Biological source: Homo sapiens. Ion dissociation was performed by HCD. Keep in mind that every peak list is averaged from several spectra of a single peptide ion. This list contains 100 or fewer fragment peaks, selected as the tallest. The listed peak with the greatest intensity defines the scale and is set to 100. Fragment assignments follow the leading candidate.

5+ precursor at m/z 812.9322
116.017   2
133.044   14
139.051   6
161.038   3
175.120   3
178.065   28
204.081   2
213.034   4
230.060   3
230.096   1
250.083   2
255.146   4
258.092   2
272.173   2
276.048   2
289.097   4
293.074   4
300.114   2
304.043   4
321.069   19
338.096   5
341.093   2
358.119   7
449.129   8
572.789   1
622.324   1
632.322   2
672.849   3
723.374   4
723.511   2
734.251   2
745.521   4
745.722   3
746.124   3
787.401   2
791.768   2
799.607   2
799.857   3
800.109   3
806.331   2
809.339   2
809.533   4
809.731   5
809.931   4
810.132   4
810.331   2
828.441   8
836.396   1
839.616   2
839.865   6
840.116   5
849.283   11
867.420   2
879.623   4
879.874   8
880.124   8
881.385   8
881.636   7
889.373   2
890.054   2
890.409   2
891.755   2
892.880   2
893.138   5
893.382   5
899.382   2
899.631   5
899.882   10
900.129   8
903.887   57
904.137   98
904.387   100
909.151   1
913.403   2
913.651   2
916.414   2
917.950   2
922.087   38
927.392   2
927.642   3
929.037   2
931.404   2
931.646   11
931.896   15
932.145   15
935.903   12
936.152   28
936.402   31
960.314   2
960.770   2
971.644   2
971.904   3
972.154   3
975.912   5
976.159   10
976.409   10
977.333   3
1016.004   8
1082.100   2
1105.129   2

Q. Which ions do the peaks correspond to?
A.
- y22^3, 922.087
- b2, 321.069
- a1, 133.044
- b3, 449.129
- y17^2, 1016.004
- y7, 828.441
- precursor-17^5 iso1, 809.731
- precursor-17^5, 809.533
- y2-17, 255.146
- precursor-17^5 iso3, 810.132
- precursor-17^5 iso2, 809.931
- a2, 293.074
- y12^2, 723.374
- y11^2, 672.849
- y1, 175.120
- precursor-18^5, 809.339
- y2, 272.173
- y5, 632.322
- y13^2, 787.401
- y15^2, 917.950
- y14^2, 867.420
- y20^3, 836.396
- y10^2, 622.324
- y9^2, 572.789

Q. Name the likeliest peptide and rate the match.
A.
- C[+57.0215]C[+57.0215]QPC[+57.0215]C[+57.0215]C[+57.0215]RDPC[+57.0215]C[+57.0215]C[+57.0215]RPVTC[+57.0215]QTTVC[+57.0215]RPVTC[+57.0215]VPR (0.99)

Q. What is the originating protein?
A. Keratin-associated protein 2-1 (KRTAP2-1, Q9BYU5), residues 19 to 49 (other genes whose proteins hold it: 3).

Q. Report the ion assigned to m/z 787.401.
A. What appears at m/z 787.401 is y13^2, namely the last 13 residues (QTTVCRPVTCVPR), charge 2+.